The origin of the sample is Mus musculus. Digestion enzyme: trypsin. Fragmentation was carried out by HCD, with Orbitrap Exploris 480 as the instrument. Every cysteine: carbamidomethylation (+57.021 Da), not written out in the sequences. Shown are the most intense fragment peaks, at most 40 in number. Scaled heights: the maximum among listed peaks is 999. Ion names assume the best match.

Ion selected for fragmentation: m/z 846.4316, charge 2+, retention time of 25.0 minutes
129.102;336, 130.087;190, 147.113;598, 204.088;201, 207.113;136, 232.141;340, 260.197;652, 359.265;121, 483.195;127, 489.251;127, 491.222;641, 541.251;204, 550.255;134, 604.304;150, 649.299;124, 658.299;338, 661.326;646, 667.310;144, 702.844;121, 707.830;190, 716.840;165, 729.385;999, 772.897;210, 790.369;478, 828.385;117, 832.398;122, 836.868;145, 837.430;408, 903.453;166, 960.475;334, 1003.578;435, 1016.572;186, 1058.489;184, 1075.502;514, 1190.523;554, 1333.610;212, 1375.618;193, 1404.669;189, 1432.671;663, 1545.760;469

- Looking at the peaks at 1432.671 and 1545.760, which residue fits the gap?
  Difference 113.089, in line with leucine or isoleucine (L/I) (residue mass 113.084).

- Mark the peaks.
  y1 (147.113) | y2 (260.197) | y3 (359.265) | y9 (1016.572) | y13^2+ (729.385) | y14^2+ (772.897) | b7 (832.398) | b9 (1058.489) | b12 (1333.610) | b12^2+ (667.310) | b13 (1432.671) | b13^2+ (716.840) | b14 (1545.760) | y1-18 (129.102) | y1-17 (130.087) | b12-18^2+ (658.299) | b13-18^2+ (707.830) | a2 (207.113) | a13 (1404.669) | parent-18^2+ (837.430)

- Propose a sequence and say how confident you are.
  FSPTQDRPESSTVLK
ID confidence: 0.99
Close rivals: none in contention

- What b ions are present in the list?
  b7, b9, b12, b13 and b14.

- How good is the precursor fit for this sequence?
  Compared with the calculated m/z (846.4336), the error amounts to -2.3 ppm.